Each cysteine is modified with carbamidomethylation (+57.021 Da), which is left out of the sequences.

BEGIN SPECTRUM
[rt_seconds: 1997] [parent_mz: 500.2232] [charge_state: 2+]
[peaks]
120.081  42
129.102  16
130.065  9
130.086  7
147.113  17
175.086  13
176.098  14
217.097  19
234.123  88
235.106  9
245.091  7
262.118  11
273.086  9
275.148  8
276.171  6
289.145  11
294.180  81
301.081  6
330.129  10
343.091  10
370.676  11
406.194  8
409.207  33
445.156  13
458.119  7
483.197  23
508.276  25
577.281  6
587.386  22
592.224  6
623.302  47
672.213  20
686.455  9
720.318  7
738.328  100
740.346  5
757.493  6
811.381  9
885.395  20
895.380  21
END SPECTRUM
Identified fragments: 120.081 imm(F), 129.102 y1-H2O, 130.086 y1-NH3, 147.113 y1, 234.123 a2, 245.091 b2-NH3, 262.118 b2, 276.171 y2-H2O, 294.180 y2, 330.129 int DDV, 409.207 y3, 445.156 int DDVD, 508.276 y4, 623.302 y5, 720.318 y6-H2O, 738.328 y6, 885.395 y7
Top hit: NFDDVDFK
How sure: almost certain, 99%
Modifications: none; Formula: C45H62N10O16; Calculated mass: 998.4345 Da; Explained intensity: 67%; Cleavages seen: 7 of 7; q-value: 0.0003

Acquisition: Digestion was done with trypsin. How were the spectra acquired? On LTQ Orbitrap Elite, using HCD.